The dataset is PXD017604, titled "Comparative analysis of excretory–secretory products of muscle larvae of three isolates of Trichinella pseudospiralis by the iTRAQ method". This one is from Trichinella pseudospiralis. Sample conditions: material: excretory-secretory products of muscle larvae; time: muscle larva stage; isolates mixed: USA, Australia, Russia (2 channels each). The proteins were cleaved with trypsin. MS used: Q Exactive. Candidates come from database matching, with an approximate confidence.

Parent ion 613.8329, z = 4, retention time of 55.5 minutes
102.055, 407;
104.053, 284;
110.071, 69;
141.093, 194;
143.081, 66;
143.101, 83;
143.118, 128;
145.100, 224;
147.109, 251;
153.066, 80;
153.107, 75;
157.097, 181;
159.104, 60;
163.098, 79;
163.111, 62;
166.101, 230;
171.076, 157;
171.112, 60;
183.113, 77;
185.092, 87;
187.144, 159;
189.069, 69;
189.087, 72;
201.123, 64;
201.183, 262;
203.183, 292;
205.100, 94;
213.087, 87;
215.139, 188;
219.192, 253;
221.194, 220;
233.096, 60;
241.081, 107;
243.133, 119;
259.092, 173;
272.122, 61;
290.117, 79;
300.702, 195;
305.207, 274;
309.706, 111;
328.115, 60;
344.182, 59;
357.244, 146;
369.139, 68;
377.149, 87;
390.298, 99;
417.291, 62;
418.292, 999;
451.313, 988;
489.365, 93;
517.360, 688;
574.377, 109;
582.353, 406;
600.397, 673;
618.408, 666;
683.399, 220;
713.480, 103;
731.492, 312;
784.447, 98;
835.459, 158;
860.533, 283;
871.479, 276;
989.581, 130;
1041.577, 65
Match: [iTRAQ8plex]-LVTLEETSSM[Oxidation]GISTTMK[iTRAQ8plex], probability 0.45 / [iTRAQ8plex]-LVTLEESSTM[Oxidation]GISTTMK[iTRAQ8plex], probability 0.45
More than one peptide fits the precursor and some of the fragments.
Peak annotations, assuming the first: immonium E 102.055 | immonium M 104.053 | internal GI-28 143.118 | internal TS-18 171.076 | internal GI 171.112 | internal VT-18 183.113 | internal TL-28 187.144 | internal TS 189.087 | internal VT 201.123 | internal TM-28 205.100 | internal TL 215.139 | internal TM 233.096 | internal EE-18 241.081 | internal LE 243.133 | internal EE 259.092 | tag ion 305.207 | a1 390.298 | b1 418.292 | y1 451.313 | a2 489.365 | b2 517.360 | y2 582.353 | b3-18 600.397 | b3 618.408 | y3 683.399 | b4-18 713.480 | b4 731.492 | y4 784.447 | b5 860.533 | y5 871.479 | b6 989.581 | y7 1041.577